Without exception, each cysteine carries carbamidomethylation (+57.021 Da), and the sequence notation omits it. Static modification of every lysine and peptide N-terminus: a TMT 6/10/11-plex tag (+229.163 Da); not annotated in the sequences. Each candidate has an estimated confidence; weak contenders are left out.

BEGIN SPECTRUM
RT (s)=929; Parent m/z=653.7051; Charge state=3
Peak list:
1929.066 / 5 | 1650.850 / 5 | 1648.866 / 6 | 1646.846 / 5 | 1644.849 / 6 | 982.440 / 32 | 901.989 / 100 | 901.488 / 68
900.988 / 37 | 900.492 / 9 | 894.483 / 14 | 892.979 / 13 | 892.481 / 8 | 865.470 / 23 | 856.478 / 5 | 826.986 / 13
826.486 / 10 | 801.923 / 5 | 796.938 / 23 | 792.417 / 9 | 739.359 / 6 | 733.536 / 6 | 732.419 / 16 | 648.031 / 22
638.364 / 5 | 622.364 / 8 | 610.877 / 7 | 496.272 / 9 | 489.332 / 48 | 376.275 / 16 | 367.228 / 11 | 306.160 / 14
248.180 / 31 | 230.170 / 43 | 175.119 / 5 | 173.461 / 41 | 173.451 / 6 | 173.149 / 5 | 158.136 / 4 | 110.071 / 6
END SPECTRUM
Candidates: {"HENEQDMLKK": "99%"}
Modifications: only the fixed ones | Mass error: +3.6 ppm | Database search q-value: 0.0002 | From protein: Cilia- and flagella-associated protein 53 (CFAP53, Q96M91) | Residues: 268-277 | Organism: Homo sapiens
Explained peaks: 376.275 is y1, 733.536 is y2, 489.332 is y4 2+, 610.877 is y6 2+, 732.419 is y8 2+, 796.938 is y9 2+, 367.228 is b1, 496.272 is b2, 739.359 is b4, 982.440 is b6, 792.417 is b9 2+, 648.031 is p-NH3 3+, 110.071 is H immonium, 230.170 is intact tag

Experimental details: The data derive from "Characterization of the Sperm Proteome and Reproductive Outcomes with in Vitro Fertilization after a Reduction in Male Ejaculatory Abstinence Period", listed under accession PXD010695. Sample organism: Homo sapiens. Conditions of this sample: material: sperm from semen; clinical group: normal. Digest: trypsin. Tandem mass spectra were obtained on Orbitrap Fusion by means of HCD fragmentation.